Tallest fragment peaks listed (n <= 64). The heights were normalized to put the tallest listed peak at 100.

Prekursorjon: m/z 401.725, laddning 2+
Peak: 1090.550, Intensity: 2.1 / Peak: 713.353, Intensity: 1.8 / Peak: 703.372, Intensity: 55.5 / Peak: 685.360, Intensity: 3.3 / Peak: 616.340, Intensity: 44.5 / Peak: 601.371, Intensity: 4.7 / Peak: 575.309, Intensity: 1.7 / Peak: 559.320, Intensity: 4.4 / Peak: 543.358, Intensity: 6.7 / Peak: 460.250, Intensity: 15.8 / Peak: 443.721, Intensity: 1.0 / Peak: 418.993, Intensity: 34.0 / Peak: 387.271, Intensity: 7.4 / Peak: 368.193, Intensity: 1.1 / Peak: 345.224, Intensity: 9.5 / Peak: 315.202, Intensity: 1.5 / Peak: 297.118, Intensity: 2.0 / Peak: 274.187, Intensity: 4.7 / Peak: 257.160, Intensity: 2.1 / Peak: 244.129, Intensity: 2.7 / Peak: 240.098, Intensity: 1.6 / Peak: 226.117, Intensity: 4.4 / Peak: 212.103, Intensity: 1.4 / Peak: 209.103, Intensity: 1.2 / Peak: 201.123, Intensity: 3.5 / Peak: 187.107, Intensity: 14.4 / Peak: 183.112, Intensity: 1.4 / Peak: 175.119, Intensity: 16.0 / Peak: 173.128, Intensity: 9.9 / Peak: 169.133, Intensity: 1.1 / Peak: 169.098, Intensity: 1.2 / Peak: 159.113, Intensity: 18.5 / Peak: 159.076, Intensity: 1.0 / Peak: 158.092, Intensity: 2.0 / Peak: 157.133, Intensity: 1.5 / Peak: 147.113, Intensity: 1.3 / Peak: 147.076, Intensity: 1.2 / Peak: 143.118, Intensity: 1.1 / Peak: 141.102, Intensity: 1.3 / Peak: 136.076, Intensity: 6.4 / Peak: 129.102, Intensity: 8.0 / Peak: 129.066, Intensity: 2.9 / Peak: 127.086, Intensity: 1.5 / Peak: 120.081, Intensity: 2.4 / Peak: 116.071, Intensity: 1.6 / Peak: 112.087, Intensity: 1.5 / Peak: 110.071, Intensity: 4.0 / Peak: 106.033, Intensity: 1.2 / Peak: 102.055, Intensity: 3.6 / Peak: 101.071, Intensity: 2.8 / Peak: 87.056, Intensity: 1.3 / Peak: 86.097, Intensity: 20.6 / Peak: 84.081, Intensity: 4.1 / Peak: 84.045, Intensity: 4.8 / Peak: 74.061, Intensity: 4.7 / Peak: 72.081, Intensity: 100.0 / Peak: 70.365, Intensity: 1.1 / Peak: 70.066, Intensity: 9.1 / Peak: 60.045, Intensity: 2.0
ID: VSGVDAVR
Conf.: high
PTMs: none
Calculated mass: 801.4345 Da
Cleavages seen: 7 of 7
Labelled peaks: {"Imm-V": 72.081, "y7": 703.372, "y6": 616.340, "a2": 159.113, "y1": 175.119, "y4": 460.250, "b2": 187.107, "y3": 345.224, "y2": 274.187, "b3-H2O": 226.117, "y5": 559.320, "y7-H2O": 685.360, "b3": 244.129, "y2-NH3": 257.160, "Imm-S": 60.045, "y1-NH3": 158.092, "Imm-R-NH3": 112.087, "b2-H2O": 169.098}

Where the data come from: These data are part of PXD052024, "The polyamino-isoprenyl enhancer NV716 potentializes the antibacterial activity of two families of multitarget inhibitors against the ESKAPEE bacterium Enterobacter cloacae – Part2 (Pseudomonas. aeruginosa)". Source organism: Pseudomonas aeruginosa BWHPSA046. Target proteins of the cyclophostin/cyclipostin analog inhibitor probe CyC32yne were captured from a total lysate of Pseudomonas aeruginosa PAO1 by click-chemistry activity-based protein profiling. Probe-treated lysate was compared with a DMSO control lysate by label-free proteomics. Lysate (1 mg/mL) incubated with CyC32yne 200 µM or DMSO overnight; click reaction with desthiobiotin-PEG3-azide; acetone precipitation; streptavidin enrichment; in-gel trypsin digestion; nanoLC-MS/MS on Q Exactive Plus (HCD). Peptides were produced with trypsin as the protease. MS instrument: Q Exactive Plus. The peak lists were processed by MaxQuant, which moves fragments of known charge to their 1+ m/z.